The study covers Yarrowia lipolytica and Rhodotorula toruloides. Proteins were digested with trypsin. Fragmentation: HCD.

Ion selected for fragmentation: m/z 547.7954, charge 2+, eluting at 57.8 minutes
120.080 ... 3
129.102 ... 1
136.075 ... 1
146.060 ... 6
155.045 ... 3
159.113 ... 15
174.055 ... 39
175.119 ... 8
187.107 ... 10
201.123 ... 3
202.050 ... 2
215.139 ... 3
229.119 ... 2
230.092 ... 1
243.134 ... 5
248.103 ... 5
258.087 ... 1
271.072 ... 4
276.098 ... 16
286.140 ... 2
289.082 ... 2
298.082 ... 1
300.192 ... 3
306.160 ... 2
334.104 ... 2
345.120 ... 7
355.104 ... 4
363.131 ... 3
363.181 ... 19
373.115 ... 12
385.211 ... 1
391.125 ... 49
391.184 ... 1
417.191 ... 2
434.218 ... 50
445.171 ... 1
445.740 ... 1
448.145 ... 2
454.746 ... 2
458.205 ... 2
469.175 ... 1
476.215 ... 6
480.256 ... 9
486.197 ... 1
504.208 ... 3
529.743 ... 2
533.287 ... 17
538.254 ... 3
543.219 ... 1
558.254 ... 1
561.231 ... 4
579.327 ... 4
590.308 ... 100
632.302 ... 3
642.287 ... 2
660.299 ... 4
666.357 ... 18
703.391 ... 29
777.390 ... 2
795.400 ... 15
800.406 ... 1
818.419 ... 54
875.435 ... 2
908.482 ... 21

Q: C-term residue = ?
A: Arginine, R.

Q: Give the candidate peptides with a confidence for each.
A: SVLESVGFTR (prob. 99%)

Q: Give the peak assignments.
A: [(120.080, "Imm-F"), (159.113, "a2"), (175.119, "y1"), (187.107, "b2"), (300.192, "b3"), (445.740, "y8-H2O++"), (454.746, "y8++"), (480.256, "y4"), (579.327, "y5"), (666.357, "y6"), (777.390, "y7-H2O"), (795.400, "y7"), (908.482, "y8")]

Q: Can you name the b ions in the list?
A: b2 and b3.